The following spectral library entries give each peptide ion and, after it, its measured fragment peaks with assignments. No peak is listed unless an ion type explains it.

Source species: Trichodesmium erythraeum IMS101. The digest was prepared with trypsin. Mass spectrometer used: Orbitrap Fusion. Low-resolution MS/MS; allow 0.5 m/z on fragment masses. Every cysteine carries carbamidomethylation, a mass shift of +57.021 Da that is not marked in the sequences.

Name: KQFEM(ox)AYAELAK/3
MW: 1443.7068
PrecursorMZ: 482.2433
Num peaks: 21
129.2 34 b2^2
136.2 89 immonium Y
147.2 23 y1
201.2 26 y2-NH3
218.3 33 y2
314.2 20 y3-NH3
331.3 32 y3
387.2 12 b3-NH3
404.2 12 b3
460.3 24 y4
516.3 14 b4-NH3
521.3 40 y9^2
531.3 100 y5
532.3 26 y5 isotope
533.3 37 b4
534.3 13 b4 isotope
680.3 15 b5
694.3 38 y6
695.4 16 y6 isotope
751.3 19 b6
765.4 23 y7
Match probability: 99%

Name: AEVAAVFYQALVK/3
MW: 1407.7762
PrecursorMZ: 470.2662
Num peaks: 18
136.0 100 immonium Y
147.1 24 y1
173.1 55 a2
201.1 88 b2
228.2 17 y2-H2O
246.2 32 y2
300.1 59 b3
343.2 17 a4
359.2 23 y3
371.2 36 b4
414.2 17 a5
430.3 32 y4
442.2 71 b5
443.2 24 b5 isotope
541.3 50 b6 or y5-NH3
558.3 44 y5
559.3 21 y5 isotope
721.4 73 y6
Match probability: 99%